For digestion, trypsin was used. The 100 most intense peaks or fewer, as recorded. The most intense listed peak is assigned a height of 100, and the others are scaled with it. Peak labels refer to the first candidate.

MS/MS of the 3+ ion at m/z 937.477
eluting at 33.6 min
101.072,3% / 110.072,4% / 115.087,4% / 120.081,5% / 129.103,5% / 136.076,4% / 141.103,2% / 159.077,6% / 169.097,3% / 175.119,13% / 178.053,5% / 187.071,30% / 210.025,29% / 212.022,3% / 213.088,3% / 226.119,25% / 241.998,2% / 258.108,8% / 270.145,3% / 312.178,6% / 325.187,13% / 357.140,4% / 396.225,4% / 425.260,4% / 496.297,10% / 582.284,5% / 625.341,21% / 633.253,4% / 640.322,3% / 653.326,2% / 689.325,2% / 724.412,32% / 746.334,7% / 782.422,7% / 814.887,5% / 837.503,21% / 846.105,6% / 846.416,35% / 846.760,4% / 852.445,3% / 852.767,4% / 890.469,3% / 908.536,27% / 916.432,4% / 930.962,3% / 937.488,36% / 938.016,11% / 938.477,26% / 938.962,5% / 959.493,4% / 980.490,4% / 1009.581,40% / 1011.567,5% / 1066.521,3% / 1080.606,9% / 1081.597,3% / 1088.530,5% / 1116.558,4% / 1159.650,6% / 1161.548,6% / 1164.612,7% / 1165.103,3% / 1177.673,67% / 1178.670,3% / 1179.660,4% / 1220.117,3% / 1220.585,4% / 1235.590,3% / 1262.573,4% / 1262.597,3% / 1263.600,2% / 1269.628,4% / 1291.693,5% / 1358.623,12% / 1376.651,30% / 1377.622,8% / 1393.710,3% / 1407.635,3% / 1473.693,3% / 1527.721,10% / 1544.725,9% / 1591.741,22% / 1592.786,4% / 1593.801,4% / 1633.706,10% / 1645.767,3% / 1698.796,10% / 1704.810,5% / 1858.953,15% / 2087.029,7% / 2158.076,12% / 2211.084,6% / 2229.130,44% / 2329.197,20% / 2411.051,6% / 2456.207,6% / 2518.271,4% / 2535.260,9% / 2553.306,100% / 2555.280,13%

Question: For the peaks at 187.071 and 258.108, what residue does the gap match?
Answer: Between the peaks lies a gap of 71.037, matching alanine (A), for which the residue mass is 71.037.

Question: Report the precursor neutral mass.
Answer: Mass (neutral) 2809.409 Da, computed as (m/z − 1.00728) × 3.

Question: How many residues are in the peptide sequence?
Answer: A total of 27 residues.

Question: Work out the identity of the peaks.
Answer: 175.119 -> y1 | 312.178 -> y2 | 425.260 -> y3 | 496.297 -> y4 | 625.341 -> y5 | 724.412 -> y6 | 837.503 -> y7 | 908.536 -> y8 | 1009.581 -> y9 | 1080.606 -> y10 | 1177.673 -> y11 | 1291.693 -> y12 | 1858.953 -> y17 | 2158.076 -> y20 | 2229.130 -> y21 | 1164.612 -> y22++ | 2456.207 -> y23 | 2553.306 -> y24 | 187.071 -> b2 | 258.108 -> b3 | 582.284 -> b6 | 653.326 -> b7 | 2087.029 -> b21 | 1159.650 -> y11-H2O | 852.445 -> y16-H2O++ | 2211.084 -> y21-H2O | 1220.117 -> y23-NH3++ | 2535.260 -> y24-H2O | 159.077 -> a2 | 141.103 -> int(AP-CO) | 169.097 -> int(AP) | 226.119 -> int(PQ) | 270.145 -> int(PAT) | 325.187 -> int(PQV) | 396.225 -> int(APQV) | 101.072 -> imm(Q) | 110.072 -> imm(H) | 1178.670 -> y11 13C

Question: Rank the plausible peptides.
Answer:
- DAAPQVAAEVHEAETNPATALVEAIHR 0.99